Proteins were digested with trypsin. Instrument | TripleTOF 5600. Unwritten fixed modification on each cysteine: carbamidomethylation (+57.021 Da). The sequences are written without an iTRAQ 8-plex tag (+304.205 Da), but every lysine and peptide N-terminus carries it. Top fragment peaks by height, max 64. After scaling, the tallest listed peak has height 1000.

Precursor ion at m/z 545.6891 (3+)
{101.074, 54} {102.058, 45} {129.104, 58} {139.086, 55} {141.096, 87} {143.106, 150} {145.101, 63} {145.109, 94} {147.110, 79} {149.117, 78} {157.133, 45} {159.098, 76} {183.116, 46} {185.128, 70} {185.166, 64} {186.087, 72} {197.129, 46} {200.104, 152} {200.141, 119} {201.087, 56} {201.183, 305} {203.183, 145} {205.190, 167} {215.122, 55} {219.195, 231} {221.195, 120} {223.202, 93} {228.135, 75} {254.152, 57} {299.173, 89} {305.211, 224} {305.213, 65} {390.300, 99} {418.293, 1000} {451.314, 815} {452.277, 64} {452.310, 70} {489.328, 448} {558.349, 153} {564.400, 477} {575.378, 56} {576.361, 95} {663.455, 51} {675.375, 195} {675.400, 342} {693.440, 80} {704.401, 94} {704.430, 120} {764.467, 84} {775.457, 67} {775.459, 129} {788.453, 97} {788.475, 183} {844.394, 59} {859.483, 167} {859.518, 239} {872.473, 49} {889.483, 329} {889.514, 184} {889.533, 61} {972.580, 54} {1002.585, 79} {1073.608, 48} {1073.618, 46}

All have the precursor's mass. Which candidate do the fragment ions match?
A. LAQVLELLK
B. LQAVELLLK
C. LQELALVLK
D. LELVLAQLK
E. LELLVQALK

Candidate C: LQELALVLK. Matched b and y ion counts: 4 for A, 3 for B, 6 for C, 3 for D and 3 for E.

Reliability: 99%
Peak labels:
451.314 → y1
564.400 → y2
663.455 → y3
418.293 → b1
675.400 → b3
788.475 → b4
859.518 → b5
972.580 → b6
390.300 → a1
305.211 → whole tag
Likely also present: LASQANIAQVLAELK [z=4] - b2 489.328, b3 576.361, y3 693.440, b5 775.457, b7 1002.585, b8 1073.618